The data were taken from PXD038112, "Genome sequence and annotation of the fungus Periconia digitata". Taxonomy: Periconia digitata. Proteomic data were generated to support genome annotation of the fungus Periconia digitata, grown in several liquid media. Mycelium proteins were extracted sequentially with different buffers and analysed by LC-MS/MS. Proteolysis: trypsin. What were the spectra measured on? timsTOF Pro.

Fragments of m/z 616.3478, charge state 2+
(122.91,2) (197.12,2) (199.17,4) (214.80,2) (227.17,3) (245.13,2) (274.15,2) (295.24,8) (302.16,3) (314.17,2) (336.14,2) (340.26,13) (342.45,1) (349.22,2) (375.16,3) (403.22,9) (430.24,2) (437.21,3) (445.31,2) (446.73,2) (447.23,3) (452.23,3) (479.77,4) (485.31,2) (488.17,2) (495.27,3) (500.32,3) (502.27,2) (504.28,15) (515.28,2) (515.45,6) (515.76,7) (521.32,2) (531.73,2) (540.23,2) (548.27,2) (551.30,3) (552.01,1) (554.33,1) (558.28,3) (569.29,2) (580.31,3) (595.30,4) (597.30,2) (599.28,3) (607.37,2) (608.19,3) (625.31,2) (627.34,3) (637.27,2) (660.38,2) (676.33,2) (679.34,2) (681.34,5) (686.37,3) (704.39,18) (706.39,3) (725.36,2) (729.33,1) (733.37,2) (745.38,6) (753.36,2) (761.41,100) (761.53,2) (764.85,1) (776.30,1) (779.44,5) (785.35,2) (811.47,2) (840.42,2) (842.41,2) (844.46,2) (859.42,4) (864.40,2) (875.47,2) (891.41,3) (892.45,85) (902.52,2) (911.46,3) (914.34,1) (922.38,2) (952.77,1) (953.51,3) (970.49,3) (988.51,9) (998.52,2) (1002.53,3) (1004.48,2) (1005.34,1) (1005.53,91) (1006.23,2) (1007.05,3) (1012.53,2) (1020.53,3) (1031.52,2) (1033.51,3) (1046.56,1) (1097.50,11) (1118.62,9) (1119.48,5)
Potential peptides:
  IILMGSITGQAK | 99%
Theoretical neutral mass: 1230.7006 Da
Precursor error: -15.9 ppm
Explained intensity: 62%
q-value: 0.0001
Protein match: Uncharacterized protein (PDIGIT_LOCUS11645, A0A9W4UPB7)
Residues: 145-156
Taxon: Periconia digitata
Measured neutral mass: 1230.681 Da
Residues the ladder does not order: S6-I7, G9-K12
Ion assignments:
m/z 227.17: b2
m/z 340.26: b3
m/z 403.22: y4
m/z 446.73: y9 2+
m/z 504.28: y5
m/z 551.30: y11-NH3 2+
m/z 686.37: y7-H2O
m/z 704.39: y7
m/z 761.41: y8
m/z 811.47: b8-H2O
m/z 892.45: y9
m/z 988.51: y10-NH3
m/z 1005.53: y10
m/z 1118.62: y11